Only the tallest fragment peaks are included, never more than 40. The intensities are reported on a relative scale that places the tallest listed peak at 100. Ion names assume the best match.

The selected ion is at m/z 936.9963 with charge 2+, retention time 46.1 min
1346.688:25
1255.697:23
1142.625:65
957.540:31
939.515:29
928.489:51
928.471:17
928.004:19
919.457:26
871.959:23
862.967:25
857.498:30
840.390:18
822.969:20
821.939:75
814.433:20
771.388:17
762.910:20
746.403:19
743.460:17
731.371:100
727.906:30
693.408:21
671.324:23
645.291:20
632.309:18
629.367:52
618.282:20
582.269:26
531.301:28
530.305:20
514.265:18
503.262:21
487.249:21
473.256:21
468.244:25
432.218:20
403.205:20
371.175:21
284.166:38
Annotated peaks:
y2: 284.166
y4: 530.305
y5: 629.367
y8: 957.540
y10: 1142.625
y11: 1255.697
y15²⁺: 821.939
b4: 403.205
b6: 618.282
b7: 731.371
y8-H2O: 939.515
y14-NH3²⁺: 762.910
y16-NH3²⁺: 862.967
parent-H2O²⁺: 928.004
parent-NH3²⁺: 928.489
Assignment: MVTASQLGQTNLVFVHK
How sure: 99%
Modifications: none
Elemental formula: C83H137N23O24S
Calculated mass: 1871.9928 Da
Explained intensity: 52%
Cleavages seen: 8 of 16
Specificity: one end was not made by the enzyme

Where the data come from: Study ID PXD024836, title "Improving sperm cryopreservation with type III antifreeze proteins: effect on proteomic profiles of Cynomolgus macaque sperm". The sample: organism: Macaca fascicularis; material: sperm. The protein sample was treated with trypsin for digestion. The spectra were recorded on timsTOF Pro.